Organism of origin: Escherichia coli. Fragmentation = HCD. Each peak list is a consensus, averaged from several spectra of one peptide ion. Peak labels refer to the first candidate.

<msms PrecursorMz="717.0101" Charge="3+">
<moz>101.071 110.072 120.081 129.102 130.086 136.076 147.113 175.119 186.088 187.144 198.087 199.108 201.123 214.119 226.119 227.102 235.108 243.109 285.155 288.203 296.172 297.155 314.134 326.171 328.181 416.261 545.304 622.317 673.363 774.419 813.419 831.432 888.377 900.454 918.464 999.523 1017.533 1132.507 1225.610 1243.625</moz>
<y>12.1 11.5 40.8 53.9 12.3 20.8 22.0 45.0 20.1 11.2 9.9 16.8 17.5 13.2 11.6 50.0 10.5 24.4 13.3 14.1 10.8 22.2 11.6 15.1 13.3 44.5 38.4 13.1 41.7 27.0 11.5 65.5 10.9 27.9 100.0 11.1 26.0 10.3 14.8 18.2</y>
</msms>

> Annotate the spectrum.
y1 +R (175.12) | y2 +I (288.20) | y4 +GA (416.26) | y5 +E (545.30) | y6 +Q (673.36) | y7 +T (774.42) | y8 +G (831.43) | y9 +S (918.46) | y10 +V (1017.53) | y12 +PE (1243.63) | y12(2+) (622.32) | b2 +AN (186.09) | b3 +G (243.11) | y6-H2O(2+) (328.18) | y8-H2O (813.42) | y9-H2O (900.45) | y10-H2O (999.52) | y12-H2O (1225.61) | b9-H2O (888.38) | PE-CO internal (199.11) | PE internal (227.10) | FS internal (235.11) | SPE internal (314.13) | PEV internal (326.17) | imm. Q (101.07) | imm. F (120.08)

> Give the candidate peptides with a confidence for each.
ANGVDFSQSPEVSGTQEGAIR, very strong

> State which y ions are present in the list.
y1, y2, y4, y5, y6, y7, y8, y9, y10 and y12.